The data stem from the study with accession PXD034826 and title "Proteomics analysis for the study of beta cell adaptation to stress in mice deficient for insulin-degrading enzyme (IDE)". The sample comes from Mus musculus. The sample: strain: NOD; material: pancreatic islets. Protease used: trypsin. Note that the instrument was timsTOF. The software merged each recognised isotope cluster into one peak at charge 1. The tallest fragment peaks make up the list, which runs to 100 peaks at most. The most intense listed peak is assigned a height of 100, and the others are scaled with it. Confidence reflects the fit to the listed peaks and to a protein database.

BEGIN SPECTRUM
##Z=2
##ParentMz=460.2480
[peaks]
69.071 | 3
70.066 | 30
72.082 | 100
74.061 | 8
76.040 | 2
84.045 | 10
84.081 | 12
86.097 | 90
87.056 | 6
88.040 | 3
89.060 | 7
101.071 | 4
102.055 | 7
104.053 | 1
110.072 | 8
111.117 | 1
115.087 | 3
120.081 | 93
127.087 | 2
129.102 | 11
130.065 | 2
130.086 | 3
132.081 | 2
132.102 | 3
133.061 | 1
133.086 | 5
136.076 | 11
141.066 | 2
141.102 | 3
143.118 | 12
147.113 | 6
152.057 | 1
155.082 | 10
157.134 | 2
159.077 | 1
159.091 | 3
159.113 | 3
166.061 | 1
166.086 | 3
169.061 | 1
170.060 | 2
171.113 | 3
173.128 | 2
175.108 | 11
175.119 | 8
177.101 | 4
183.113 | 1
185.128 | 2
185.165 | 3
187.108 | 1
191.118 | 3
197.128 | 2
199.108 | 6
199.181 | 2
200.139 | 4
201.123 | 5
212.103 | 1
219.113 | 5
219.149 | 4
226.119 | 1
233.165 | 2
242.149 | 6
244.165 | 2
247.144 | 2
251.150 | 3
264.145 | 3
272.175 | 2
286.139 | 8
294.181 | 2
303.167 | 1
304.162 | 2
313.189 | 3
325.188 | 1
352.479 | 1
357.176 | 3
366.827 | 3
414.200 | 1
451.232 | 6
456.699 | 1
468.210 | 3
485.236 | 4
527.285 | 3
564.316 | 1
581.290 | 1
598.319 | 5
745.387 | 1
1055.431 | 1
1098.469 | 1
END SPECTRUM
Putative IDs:
1. IGDLQAFVG (confidence 0.60)
Annotation:
76.04  y1
175.11  y2
171.11  b2
286.14  b3
527.29  b5
598.32  b6
745.39  b7
581.29  b6-17
143.12  a2
191.12  int AF-28
219.11  int AF
219.15  int FV-28
242.15  int LQ
247.14  int FV
313.19  int LQA
357.18  int DLQ
414.20  int GDLQ
72.08  Imm-V
84.05  Imm-Q-17
86.10  Imm-L/I
88.04  Imm-D
101.07  Imm-Q
120.08  Imm-F